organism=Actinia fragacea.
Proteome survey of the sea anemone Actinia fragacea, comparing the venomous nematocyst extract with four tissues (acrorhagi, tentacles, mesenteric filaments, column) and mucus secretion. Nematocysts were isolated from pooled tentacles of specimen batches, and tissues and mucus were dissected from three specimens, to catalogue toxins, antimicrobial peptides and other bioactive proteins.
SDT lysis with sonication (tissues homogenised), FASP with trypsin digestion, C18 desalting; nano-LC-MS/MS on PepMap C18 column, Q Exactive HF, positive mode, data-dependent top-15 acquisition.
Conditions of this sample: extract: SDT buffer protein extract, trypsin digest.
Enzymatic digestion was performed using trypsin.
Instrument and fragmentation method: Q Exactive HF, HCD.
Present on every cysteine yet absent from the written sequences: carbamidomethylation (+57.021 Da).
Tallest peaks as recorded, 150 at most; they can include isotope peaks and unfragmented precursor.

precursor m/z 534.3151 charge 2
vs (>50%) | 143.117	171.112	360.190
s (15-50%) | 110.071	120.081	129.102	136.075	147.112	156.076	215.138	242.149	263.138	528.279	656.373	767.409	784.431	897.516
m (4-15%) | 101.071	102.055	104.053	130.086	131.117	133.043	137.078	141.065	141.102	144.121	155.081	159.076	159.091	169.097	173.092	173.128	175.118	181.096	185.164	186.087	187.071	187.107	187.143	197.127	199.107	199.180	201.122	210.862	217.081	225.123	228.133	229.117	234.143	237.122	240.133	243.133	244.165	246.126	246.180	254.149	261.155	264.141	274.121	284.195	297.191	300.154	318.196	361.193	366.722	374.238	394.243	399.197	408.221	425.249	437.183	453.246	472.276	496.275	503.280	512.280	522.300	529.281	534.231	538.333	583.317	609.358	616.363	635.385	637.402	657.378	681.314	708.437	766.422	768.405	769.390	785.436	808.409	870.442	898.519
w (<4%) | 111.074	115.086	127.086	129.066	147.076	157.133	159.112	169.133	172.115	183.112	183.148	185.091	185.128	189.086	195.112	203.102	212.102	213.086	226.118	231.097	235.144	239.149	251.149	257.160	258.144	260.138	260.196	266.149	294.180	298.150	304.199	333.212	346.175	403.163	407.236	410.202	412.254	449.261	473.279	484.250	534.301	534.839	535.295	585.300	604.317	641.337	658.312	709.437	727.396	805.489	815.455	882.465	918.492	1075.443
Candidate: AVIQKPAPPF
Confidence in the match: 0.99
Mods: none; Chemical formula: C52H82N12O12; Theoretical neutral mass: 1066.6175 Da; Matched intensity: 39%; From protein: thioredoxin-dependent peroxiredoxin (LOC116290923, A0A6P8HMN3); Location: 51-60; Precursor neutral mass: 1066.616 Da; Specificity: one end was not made by the enzyme
Peak identities: y3+ (360.190) | a2+ (143.117) | b2+ (171.112) | y2+ (263.138) | y6+ (656.373) | y8+ (897.516) | y5+ (528.279) | imm(F) (120.081) | y7+ (784.431) | y7-NH3+ (767.409) | b7+ (708.437) | y3+ 13C (361.193) | imm(Q) (101.071) | y8+ 13C (898.519) | y6+ 13C (657.378) | b3+ (284.195) | b4-H2O+ (394.243) | internal-KPA (297.191) | y7+ 13C (785.436) | b6+ (637.402) | a2+ 13C (144.121) | y5+ 13C (529.281) | y2+ 13C (264.141) | internal-QKPA (425.249) | b7+ 13C (709.437) | internal-PAP (266.149) | b8+ (805.489) | b4+ (412.254) | b2+ 13C (172.115) | y8++ (449.261)